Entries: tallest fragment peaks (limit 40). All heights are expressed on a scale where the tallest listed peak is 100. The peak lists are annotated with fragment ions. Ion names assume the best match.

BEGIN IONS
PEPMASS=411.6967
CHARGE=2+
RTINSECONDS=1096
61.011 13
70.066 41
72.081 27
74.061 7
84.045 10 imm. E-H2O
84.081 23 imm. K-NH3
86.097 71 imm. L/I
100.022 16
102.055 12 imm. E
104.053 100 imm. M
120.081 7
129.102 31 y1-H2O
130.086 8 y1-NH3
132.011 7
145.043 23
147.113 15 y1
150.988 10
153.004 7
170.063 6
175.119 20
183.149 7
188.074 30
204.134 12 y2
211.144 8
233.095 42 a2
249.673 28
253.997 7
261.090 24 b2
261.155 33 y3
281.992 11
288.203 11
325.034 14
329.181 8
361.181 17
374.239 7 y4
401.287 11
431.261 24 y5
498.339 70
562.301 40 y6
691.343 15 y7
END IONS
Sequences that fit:
1) MEMGLGGK (confident, 99%)
Modifications: none
Formula: C33H59N9O11S2
Monoisotopic mass: 821.3775 Da
Share of listed intensity explained: 53%
Cleavages seen: 7 of 7
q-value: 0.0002
Measured neutral mass: 821.379 Da
Stretches of unproven order: none

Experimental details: Sample species: Roseburia intestinalis L1-82. Conditions of this sample: strain: L1-82; genome: PRJNA30005; medium: YCFA with 0.5% glucose; time: mid-exponential phase. Protease for the digest: trypsin. Setup: Q Exactive, HCD.